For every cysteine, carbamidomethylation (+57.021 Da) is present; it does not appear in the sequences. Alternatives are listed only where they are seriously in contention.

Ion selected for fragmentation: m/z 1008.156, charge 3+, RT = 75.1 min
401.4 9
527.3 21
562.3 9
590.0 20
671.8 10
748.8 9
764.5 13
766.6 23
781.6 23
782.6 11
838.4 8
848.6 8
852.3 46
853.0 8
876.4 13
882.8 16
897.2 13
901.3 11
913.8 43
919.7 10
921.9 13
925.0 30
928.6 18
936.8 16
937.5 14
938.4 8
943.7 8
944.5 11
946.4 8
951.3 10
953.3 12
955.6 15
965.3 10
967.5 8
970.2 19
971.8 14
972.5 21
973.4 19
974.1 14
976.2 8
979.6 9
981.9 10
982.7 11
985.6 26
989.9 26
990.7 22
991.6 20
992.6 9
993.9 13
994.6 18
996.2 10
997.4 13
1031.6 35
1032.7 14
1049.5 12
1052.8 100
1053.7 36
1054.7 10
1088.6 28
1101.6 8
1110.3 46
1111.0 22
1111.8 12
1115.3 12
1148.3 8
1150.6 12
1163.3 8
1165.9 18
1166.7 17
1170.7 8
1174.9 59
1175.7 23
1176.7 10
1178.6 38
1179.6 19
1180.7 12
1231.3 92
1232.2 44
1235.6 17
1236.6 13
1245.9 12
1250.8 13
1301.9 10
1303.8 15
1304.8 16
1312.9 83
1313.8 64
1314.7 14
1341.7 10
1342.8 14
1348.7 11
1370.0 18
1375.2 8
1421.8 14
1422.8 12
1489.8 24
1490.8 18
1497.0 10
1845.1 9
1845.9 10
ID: N[+0.9840]GILYLEDPVNHEWYPHYFVLTSSK, probable, 90%
Mods: deamidation on N1; Formula: C143H200N32O41; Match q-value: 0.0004; Source protein: 1-phosphatidylinositol 4,5-bisphosphate phosphodiesterase gamma-1 (Plcg1, Q62077); Species: Mus musculus; Neutral mass: 3021.446 Da
Fragment assignments:
781.6	y7
944.5	y8 +Y
1178.6	y10 +PH
590.0	y10 2+
1341.7	y11 +Y
1052.8	y17 2+
1110.3	y18 2+ +D
1174.9	y19 2+ +E
1231.3	y20 2+ +L
1312.9	y21 2+ +Y
562.3	b5
748.8	b13 2+
971.8	b16 2+ +WYP
946.4	y15-NH3 2+
1342.8	b22-H2O 2+
764.5	y12 2+ or y7-NH3
782.6	y7 isotope
1179.6	y10 isotope

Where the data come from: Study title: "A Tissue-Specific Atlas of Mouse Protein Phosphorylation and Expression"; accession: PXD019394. Taxonomy: Mus musculus. Digestion enzyme: trypsin. Spectra from LTQ Orbitrap, fragmentation method CID. Low-resolution MS/MS; allow 0.5 m/z on fragment masses.